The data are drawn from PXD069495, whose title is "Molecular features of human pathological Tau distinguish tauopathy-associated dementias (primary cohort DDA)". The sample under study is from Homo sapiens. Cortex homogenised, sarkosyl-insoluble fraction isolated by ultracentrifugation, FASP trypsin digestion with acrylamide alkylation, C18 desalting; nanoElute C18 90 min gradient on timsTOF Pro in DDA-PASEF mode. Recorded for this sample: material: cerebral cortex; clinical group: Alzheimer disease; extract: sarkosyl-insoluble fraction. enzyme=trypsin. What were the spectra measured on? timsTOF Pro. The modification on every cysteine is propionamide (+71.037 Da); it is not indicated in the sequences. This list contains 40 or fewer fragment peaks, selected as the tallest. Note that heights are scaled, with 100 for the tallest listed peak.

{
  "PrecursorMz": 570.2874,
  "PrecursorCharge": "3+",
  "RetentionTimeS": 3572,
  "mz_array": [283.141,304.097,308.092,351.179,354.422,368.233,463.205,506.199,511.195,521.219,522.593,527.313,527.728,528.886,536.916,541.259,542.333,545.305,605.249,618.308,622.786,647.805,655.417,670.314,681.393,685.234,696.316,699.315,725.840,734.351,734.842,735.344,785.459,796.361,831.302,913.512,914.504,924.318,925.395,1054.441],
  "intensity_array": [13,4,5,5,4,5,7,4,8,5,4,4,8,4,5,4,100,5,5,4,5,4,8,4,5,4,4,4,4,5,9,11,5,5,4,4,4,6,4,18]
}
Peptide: no reliable match
Observed mass: 1707.840 Da